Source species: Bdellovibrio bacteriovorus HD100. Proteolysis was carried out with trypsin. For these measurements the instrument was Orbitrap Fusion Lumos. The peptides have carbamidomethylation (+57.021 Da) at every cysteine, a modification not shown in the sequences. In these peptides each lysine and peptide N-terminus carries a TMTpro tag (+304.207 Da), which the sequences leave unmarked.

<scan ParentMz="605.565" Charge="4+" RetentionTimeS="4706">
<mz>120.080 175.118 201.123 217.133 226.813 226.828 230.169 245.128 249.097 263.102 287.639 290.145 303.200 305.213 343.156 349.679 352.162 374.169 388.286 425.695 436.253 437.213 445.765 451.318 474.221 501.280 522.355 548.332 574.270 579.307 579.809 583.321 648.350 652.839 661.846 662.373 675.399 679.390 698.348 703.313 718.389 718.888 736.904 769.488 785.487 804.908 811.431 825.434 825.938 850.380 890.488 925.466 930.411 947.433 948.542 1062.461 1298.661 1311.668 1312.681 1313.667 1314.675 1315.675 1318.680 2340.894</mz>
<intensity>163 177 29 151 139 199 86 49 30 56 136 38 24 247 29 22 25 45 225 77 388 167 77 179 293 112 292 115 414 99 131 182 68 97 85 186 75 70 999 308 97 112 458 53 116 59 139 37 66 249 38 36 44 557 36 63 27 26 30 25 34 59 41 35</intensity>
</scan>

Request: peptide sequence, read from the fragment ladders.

The neutral mass of the precursor (m/z 605.565, 4+) is 2418.231 Da.

y series from the C-terminal end, starting value H2O + H+ (19.018):
y1 175.118: +156.100 = R
y2 290.145: +115.027 = D
y3 437.213: +147.068 = F
y4 574.270: +137.057 = H
y5 703.313: +129.043 = E
y6 850.380: +147.067 = F
y7 947.433: +97.053 = P
y8 1062.461: +115.028 = D
Interval from the last y ion to the full peptide (MH+): 1356.78 = a gap (residues unknown)

b ions read from the N-terminal end; the starting point is a proton (1.007):
b1 436.253: +435.246 = M with the terminal +304.21
b2 583.321: +147.068 = F
b3 698.348: +115.027 = D
b4 811.431: +113.083 = L/I
b5 925.466: +114.035 = N

Joining the ladders at b 925.466 and y 1062.461: 432.32 = K(+304.21)

The peptide assignment is MFDINKDPFEHFDR, for which the calculated mass is 2418.229 Da. Telling L from I takes more than these masses.

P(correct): 99%
Peak labels: 120.080 [F immonium], 175.118 [y1], 217.133 [int(PF-CO)], 245.128 [int(PF)], 263.102 [int(FD)], 287.639 [y4++], 290.145 [y2], 305.213 [cleaved tag], 343.156 [y5-H2O++], 352.162 [y5++], 374.169 [int(PFE)], 425.695 [y6++], 436.253 [b1], 437.213 [y3], 474.221 [y7++], 548.332 [int(KD)], 574.270 [y4], 583.321 [b2], 662.373 [int(NKD)], 679.390 [b6++], 698.348 [b3], 703.313 [y5], 736.904 [b7++], 804.908 [y10++], 811.431 [b4], 850.380 [y6], 925.466 [b5], 930.411 [y7-NH3], 947.433 [y7], 1062.461 [y8]